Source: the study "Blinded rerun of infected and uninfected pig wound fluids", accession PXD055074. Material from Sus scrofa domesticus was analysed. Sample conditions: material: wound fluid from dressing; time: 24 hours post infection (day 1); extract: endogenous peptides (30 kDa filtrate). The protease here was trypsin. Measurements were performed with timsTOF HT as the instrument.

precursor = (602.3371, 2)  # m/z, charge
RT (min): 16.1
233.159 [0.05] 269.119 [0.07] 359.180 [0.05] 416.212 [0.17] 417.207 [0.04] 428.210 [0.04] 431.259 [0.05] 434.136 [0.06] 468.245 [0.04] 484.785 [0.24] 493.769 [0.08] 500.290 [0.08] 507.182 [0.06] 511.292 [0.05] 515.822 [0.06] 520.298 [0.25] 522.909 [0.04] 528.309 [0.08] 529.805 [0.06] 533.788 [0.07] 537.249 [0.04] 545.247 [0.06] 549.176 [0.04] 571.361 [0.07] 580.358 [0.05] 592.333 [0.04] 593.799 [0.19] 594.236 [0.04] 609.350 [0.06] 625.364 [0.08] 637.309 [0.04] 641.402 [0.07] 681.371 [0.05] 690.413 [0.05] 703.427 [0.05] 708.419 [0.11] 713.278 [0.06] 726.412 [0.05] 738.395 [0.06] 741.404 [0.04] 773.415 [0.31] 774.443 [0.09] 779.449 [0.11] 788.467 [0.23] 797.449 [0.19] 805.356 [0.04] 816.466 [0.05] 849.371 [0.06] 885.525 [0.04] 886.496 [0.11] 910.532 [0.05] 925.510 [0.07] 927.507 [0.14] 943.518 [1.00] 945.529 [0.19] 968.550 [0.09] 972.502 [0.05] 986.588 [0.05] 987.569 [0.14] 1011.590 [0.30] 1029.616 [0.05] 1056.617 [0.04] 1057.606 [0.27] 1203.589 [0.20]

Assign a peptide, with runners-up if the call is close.
FIGLKTQPTAQ
Assignment confidence: almost certain, 99%

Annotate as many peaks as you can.
ion	m/z
y4	416.21
b4	431.26
b9-H2O++	484.79
b10-H2O++	520.30
y7	773.42
b7	788.47
b8	885.53
y8	886.50
y9-H2O	925.51
y9	943.52
b9-H2O	968.55
a10	1029.62
y10	1056.62
b10	1057.61

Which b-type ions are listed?
b4, b7, b8 and b10.

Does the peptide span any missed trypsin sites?
Missed after K5; count 1.